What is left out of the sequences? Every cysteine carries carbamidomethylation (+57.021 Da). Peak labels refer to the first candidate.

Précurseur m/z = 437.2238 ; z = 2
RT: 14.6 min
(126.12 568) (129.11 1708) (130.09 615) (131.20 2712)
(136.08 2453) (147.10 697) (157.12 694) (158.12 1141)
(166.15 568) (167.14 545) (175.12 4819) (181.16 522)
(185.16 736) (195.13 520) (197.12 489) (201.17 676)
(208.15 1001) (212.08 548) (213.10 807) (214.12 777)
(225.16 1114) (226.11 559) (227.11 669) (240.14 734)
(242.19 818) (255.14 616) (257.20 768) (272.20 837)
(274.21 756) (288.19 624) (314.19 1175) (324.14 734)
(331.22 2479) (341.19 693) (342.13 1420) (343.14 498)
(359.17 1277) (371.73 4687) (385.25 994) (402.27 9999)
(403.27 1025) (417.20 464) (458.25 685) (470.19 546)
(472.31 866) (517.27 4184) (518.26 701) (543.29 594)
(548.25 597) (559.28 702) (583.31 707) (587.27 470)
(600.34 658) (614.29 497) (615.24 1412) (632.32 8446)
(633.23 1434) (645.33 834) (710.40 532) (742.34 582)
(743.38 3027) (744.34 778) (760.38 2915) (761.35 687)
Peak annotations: y1 175.12; y2 274.21; y3 331.22; y4 402.27; y5 517.27; y6 632.32; y7 760.38; b2 242.19; b4 472.31; b5 543.29; b6 600.34; y1-H2O 157.12; y1-NH3 158.12; y2-NH3 257.20; y3-NH3 314.19; y4-NH3 385.25; y6-H2O 614.29; y6-NH3 615.24; y7-H2O 742.34; y7-NH3 743.38; y7-H2O^2+ 371.73; b2-NH3 225.16; b6-NH3 583.31; y4 13C 403.27; y5 13C 518.26; y6 13C 633.23; y7-NH3 13C 744.34; y7 13C 761.35
Sequences that fit:
1. IQN(deam)DAGVR (high)
Mods: deamidation on N3 | Bonds covered: 7 of 7 | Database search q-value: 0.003

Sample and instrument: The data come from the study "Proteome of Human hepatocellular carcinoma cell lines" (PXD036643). The sample was sourced from Homo sapiens. Sample details: run type: fraction series; strain: HCCLM3; material: cultured cells; health: hepatocellular carcinoma; medium: DMEM with 10% fetal bovine serum; extract: whole-cell lysate tryptic peptides, high-pH reversed-phase fractionated; fraction: 1. Peptides were generated by digestion with trypsin. Acquired on Q Exactive HF with HCD. Fragment masses are of low resolution, good to about 0.5 m/z.